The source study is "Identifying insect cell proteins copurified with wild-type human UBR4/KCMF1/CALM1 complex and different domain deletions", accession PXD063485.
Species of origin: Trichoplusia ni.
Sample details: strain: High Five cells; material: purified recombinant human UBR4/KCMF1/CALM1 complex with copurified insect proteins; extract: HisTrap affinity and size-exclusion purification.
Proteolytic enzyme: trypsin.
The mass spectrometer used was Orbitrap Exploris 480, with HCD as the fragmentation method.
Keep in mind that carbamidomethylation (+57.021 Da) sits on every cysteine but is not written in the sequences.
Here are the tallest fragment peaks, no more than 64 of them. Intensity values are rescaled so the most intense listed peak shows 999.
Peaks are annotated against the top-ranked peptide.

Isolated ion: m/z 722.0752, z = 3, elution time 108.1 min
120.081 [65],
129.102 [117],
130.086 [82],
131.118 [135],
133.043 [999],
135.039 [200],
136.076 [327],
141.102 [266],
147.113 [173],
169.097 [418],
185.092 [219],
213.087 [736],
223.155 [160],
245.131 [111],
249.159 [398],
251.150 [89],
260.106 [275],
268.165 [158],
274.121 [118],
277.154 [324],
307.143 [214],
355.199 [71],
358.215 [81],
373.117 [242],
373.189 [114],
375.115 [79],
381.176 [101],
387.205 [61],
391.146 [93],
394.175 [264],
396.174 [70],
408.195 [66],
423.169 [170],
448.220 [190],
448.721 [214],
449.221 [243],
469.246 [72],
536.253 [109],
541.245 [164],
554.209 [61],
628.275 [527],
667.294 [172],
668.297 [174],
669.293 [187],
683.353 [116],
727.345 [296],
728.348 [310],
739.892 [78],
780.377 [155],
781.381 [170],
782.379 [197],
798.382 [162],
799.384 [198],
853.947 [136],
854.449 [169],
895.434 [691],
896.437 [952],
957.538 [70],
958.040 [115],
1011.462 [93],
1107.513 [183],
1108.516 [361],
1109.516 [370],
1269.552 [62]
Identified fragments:
mz,ion
129.102,y1-H2O
130.086,y1-NH3
133.043,C(cam) immonium
147.113,y1
223.155,a2
251.150,b2
683.353,b11 2+
739.892,b12 2+
853.947,b14 2+
854.449,b14 2+ iso1
957.538,y16 2+
958.040,y16 2+ iso1
Interpretation: HILLRELCDTNILDVLVK (prob. 0.90)
Precursor error: -2.2 ppm; Matched intensity: 16%; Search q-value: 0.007; Observed mass: 2163.204 Da